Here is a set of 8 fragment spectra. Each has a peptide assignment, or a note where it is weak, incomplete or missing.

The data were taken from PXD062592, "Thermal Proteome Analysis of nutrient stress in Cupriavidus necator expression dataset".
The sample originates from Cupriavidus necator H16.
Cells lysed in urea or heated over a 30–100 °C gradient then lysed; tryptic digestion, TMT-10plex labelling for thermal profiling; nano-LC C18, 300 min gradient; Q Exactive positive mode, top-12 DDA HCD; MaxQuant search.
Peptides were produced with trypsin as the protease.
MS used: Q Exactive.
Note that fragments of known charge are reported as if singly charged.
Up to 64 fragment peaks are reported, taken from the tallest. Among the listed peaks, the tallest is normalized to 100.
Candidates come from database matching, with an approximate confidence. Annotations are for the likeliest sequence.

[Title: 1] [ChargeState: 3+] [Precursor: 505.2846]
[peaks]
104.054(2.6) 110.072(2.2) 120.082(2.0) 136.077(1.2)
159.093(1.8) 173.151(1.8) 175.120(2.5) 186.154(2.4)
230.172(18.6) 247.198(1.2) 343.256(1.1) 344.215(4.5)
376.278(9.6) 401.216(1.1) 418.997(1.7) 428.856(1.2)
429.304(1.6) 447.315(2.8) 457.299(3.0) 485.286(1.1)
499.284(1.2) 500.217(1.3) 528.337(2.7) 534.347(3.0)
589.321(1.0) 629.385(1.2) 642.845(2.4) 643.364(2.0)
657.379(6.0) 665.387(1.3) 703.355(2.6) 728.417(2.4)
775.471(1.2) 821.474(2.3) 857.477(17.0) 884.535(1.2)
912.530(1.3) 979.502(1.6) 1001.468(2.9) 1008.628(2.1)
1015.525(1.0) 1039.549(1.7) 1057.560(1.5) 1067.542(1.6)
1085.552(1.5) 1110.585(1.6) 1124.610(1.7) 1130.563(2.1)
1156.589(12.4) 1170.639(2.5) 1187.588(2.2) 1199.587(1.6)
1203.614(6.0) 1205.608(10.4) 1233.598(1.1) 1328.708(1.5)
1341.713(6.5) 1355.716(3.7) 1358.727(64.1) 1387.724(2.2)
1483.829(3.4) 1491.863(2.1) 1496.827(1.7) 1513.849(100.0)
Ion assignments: none
Match: no peptide assigned
Measured neutral mass: 1512.832 Da

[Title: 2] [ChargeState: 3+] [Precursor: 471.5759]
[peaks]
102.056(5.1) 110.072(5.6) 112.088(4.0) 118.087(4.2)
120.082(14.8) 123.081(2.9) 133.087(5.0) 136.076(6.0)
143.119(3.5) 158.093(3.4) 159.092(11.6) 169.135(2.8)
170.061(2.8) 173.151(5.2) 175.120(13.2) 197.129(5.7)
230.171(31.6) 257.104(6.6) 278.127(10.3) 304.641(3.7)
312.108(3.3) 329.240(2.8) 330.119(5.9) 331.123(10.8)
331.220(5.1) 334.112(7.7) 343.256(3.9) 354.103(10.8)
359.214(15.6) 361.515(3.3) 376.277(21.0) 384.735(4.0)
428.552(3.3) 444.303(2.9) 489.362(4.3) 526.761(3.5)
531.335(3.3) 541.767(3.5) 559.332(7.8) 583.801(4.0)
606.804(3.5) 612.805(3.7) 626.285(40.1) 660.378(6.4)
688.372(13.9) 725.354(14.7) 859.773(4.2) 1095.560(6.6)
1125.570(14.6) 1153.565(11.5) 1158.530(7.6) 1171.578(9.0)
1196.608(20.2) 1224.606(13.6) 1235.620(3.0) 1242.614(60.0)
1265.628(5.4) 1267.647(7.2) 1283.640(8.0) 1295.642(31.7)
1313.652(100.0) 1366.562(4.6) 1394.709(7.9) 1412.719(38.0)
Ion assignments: none
Match: no confident match
Measured neutral mass: 1411.706 Da

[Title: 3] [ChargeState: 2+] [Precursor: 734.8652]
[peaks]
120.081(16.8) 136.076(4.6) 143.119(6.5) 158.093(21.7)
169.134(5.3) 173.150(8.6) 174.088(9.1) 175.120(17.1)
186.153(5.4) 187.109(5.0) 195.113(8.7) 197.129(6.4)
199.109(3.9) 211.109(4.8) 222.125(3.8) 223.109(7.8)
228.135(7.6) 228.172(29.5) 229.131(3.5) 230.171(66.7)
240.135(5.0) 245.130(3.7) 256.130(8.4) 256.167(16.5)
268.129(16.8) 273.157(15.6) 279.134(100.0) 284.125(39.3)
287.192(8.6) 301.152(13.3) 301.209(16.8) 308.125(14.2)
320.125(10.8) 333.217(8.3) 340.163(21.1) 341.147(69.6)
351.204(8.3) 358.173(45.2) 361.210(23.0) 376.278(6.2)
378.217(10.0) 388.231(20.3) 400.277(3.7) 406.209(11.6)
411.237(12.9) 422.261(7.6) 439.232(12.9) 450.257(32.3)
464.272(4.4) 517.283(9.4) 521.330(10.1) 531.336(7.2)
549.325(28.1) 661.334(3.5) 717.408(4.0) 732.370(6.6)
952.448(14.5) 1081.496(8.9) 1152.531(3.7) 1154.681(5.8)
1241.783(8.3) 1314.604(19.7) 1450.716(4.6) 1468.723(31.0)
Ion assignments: 175.120: y(1), 388.231: y(4), 952.448: y(10), 301.209: b(1), 517.283: b(3), 661.334: b(5), 732.370: b(6), 1081.496: b(9), 1152.531: b(10), 158.093: y(1)-NH3, 229.131: y(2)-NH3, 1468.723: precursor, 120.081: F immonium, 230.171: whole tag
Match: (+229.16)-ATDGSAFSDAAAR
Match confidence: highly likely, 85%
Elemental formula: C58[13C]4H98N17[15N]O23 | Theoretical neutral mass: 1467.7157 Da | Bonds covered: 7 of 12 | Measured neutral mass: 1467.716 Da | Specificity: one end was not made by the enzyme | Stretches of unproven order: T2-D3, G4-S5, F7-D9

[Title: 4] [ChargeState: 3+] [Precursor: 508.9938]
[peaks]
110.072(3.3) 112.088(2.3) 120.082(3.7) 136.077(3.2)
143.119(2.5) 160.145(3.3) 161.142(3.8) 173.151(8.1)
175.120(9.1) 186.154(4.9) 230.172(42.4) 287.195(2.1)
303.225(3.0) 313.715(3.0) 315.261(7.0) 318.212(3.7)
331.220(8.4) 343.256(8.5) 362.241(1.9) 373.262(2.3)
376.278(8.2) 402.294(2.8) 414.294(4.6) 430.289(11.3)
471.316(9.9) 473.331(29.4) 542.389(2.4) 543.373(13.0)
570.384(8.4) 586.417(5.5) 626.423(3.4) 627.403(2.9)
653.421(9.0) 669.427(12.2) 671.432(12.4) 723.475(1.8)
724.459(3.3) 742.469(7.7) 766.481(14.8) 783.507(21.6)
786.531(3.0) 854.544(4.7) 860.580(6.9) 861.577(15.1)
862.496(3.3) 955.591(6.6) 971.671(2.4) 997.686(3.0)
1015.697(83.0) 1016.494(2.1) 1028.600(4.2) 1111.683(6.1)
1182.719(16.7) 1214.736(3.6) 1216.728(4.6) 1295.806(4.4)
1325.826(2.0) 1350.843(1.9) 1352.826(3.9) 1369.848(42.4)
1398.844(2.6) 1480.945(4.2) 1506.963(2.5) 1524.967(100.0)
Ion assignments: 175.120: y(1), 783.507: y(5), 854.544: y(6), 955.591: y(7), 1111.683: y(9), 1182.719: y(10), 343.256: b(1), 414.294: b(2), 471.316: b(3), 570.384: b(4), 671.432: b(5), 742.469: b(6), 669.427: y(4)-NH3, 766.481: y(5)-NH3, 653.421: b(5)-H2O, 724.459: b(6)-H2O, 315.261: a(1), 542.389: a(4), 1524.967: precursor, 112.088: R-NH3 immonium, 230.172: whole tag
Match: (+229.16)-IAGVTAPPGK(+229.16)R
Match confidence: almost certain, 99%
Elemental formula: C63[13C]8H123N17[15N]2O17 | Theoretical neutral mass: 1523.9553 Da | Bonds covered: 7 of 10 | Protein: Succinate--CoA ligase [ADP-forming] subunit alpha (sucD, Q0KE74) | Location: 239-249 | Organism: Cupriavidus necator | Measured neutral mass: 1523.960 Da | Specificity: one end was not made by the enzyme | Stretches of unproven order: P7-K10

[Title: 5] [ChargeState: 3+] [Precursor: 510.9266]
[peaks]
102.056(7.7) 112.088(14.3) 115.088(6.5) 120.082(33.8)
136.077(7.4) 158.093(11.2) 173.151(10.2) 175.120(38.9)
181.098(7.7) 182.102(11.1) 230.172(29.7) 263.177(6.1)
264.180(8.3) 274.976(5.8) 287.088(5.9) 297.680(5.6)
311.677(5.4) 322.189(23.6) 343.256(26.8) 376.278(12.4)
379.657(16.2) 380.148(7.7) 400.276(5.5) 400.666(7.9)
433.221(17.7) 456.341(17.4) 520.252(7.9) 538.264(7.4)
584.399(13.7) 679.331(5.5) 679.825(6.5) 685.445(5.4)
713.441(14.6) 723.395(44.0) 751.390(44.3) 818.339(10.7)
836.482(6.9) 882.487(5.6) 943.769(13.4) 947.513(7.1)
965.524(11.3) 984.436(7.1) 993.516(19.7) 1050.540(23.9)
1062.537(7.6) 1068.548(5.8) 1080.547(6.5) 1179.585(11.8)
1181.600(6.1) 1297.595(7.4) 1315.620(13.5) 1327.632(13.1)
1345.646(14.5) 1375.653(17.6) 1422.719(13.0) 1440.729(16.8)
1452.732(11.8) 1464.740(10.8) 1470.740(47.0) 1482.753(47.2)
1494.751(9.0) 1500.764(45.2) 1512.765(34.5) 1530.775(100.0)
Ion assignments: 175.120: y(1), 322.189: y(2), 538.264: y(4), 343.256: b(1), 456.341: b(2), 584.399: b(3), 751.390: b(4), 993.516: b(6), 1080.547: b(7), 158.093: y(1)-NH3, 433.221: y(3)-H2O, 520.252: y(4)-H2O, 1062.537: b(7)-H2O, 723.395: a(4), 965.524: a(6), 1530.775: precursor, 102.056: E immonium, 112.088: R-NH3 immonium, 120.082: F immonium, 230.172: whole tag
Match: (+229.16)-IIQELESEFR, carrying a calcium ion in place of two protons (+37.947 Da) at an undetermined site
Match confidence: highly likely, 90%
Protein: Pyruvate dehydrogenase E1 component (pdhA, Q59097) | Location: 281-290 | Organism: Cupriavidus necator | Measured neutral mass: 1529.758 Da

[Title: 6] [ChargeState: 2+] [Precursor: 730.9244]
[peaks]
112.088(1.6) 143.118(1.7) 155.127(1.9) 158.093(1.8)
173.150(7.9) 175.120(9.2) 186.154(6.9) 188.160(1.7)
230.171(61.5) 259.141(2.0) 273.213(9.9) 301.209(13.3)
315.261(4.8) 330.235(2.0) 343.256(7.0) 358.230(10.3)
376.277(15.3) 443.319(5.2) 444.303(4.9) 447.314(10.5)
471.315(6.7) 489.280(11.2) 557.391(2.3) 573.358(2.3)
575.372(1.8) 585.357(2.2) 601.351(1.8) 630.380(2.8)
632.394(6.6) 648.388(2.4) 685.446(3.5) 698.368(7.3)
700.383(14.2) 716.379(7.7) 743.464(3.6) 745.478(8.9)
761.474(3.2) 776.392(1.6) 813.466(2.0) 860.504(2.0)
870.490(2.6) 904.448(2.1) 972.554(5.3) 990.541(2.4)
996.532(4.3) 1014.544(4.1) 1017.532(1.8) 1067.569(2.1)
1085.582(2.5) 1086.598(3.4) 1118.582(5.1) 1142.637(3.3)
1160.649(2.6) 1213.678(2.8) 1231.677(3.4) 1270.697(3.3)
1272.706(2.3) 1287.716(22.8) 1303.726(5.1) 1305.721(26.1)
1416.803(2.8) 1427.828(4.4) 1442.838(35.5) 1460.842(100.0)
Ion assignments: 175.120: y(1), 489.280: y(4), 776.392: y(7), 904.448: y(8), 1017.532: y(9), 1118.582: y(10), 343.256: b(1), 444.303: b(2), 557.391: b(3), 685.446: b(4), 972.554: b(7), 1086.598: b(8), 158.093: y(1)-NH3, 259.141: y(2)-NH3, 315.261: a(1), 112.088: R-NH3 immonium, 230.171: whole tag
Match: (+229.16)-LTIQTADNVTR
Match confidence: more likely than not, 75%
Measured neutral mass: 1459.834 Da

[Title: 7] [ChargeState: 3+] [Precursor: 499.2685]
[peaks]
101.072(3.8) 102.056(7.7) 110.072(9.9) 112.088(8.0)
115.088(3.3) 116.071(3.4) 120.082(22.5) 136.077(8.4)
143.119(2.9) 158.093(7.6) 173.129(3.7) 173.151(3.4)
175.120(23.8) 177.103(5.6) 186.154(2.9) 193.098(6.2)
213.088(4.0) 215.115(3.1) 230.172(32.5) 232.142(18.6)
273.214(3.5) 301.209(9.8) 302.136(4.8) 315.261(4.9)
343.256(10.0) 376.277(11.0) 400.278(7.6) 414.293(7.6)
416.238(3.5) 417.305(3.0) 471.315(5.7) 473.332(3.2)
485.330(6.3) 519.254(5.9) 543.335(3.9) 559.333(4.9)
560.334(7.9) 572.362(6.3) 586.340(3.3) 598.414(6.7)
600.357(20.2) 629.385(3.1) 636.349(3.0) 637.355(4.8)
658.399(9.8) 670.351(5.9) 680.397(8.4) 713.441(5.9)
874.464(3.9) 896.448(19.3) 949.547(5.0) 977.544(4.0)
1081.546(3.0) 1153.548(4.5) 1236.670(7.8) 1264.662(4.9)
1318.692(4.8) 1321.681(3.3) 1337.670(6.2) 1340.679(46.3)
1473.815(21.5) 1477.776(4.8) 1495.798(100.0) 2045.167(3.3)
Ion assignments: 175.120: y(1), 232.142: y(2), 519.254: y(5), 896.448: y(8), 1153.548: y(11), 343.256: b(1), 414.293: b(2), 471.315: b(3), 600.357: b(4), 713.441: b(5), 977.544: b(7), 1264.662: b(10), 1321.681: b(11), 158.093: y(1)-NH3, 215.115: y(2)-NH3, 315.261: a(1), 572.362: a(4), 1236.670: a(10), 1495.798: precursor, 102.056: E immonium, 112.088: R-NH3 immonium, 230.172: whole tag
Match: (+229.16)-LAGELLEASEGR plus a sodium ion in place of a proton (+21.982 Da), site not determined
Match confidence: highly likely, 90%
Protein: Small ribosomal subunit protein uS7 (rpsG, Q0K610) | Location: 120-131 | Organism: Cupriavidus necator | Measured neutral mass: 1494.784 Da

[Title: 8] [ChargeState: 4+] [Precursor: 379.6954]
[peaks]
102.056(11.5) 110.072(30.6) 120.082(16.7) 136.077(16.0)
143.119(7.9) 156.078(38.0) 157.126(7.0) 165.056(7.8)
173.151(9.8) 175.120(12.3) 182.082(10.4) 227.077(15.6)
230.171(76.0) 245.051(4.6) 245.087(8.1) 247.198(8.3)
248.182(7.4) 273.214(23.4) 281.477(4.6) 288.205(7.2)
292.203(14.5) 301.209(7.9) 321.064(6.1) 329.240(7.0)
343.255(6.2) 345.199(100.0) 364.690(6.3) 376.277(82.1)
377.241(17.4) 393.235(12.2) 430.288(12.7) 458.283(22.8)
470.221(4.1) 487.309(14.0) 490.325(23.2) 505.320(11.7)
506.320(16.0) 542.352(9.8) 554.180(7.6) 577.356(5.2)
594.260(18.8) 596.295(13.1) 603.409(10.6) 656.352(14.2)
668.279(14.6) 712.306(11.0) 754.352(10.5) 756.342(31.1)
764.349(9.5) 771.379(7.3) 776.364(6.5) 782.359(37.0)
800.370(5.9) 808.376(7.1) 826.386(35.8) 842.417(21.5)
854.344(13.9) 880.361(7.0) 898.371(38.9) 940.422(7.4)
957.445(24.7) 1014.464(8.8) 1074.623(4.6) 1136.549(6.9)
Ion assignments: 376.277: y(1), 505.320: y(2), 771.379: y(4), 842.417: y(5), 957.445: y(6), 345.199: b(1), 458.283: b(2), 898.371: b(6), 487.309: y(2)-H2O, 754.352: y(4)-NH3, 940.422: y(6)-NH3, 470.221: y(6)-H2O++, 656.352: b(4)-H2O, 880.361: b(6)-H2O, 430.288: a(2), 102.056: E immonium, 230.171: whole tag
Match: (+229.16)-DLTDADLEK(+229.16), carrying a calcium ion in place of two protons (+37.947 Da) at an undetermined site
Match confidence: highly likely, 90%
Protein: Small ribosomal subunit protein uS13 (rpsM, Q0K642) | Location: 47-55 | Organism: Cupriavidus necator | Measured neutral mass: 1514.752 Da